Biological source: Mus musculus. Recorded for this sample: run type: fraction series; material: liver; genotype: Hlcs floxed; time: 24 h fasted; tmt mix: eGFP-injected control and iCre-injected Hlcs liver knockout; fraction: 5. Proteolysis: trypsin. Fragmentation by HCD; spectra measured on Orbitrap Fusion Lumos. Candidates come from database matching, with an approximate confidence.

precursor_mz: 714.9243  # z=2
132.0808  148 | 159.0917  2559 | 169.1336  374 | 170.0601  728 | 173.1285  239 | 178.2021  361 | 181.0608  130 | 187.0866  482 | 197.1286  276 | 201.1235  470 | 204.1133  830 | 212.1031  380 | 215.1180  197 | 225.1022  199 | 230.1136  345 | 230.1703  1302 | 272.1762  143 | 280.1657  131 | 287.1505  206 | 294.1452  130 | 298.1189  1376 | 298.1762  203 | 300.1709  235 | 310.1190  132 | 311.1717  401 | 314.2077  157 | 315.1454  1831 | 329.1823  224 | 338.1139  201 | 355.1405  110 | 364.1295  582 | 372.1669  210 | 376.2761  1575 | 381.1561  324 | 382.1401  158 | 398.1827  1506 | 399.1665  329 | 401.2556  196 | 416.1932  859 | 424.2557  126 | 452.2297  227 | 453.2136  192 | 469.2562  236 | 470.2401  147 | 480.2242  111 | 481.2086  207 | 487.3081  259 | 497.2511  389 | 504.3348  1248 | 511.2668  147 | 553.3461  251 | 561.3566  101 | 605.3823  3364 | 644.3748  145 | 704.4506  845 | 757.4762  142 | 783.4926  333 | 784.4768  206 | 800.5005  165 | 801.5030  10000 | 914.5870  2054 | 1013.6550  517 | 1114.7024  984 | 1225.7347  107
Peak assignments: 376.2761 y1 +K(+229.16) | 504.3348 y2 +Q | 605.3823 y3 +T | 704.4506 y4 +V | 801.5030 y5 +P | 401.2556 y5(2+) | 914.5870 y6 +L | 1013.6550 y7 +V | 1114.7024 y8 +T | 315.1454 b2 +WQ | 416.1932 b3 +T | 487.3081 y2-NH3 | 783.4926 y5-H2O | 784.4768 y5-NH3 | 1225.7347 y9-NH3 | 298.1189 b2-NH3 | 398.1827 b3-H2O | 399.1665 b3-NH3 | 497.2511 b4-H2O | 287.1505 a2 | 169.1336 internal PV-CO | 173.1285 internal TV-CO | 197.1286 internal PV | 201.1235 internal TV | 212.1031 internal QT-H2O | 230.1136 internal QT | 280.1657 internal PVT-H2O | 298.1762 internal PVT | 311.1717 internal QTV-H2O | 314.2077 internal TVL | 329.1823 internal QTV | 159.0917 imm W | 230.1703 tag ion
Top candidate: WQTVLPVTQK(+229.16)
Confidence in the match: 0.99
PTMs: a TMT 6/10/11-plex tag on K10; Elemental formula: C64[13C]4H110N15[15N]O17; Calculated mass: 1427.8339 Da; Mass error: +0.1 ppm; Intensity explained: 82%; Protein: Tetratricopeptide repeat protein 38 (Ttc38, A3KMP2); Organism: Mus musculus; Precursor neutral mass: 1427.834 Da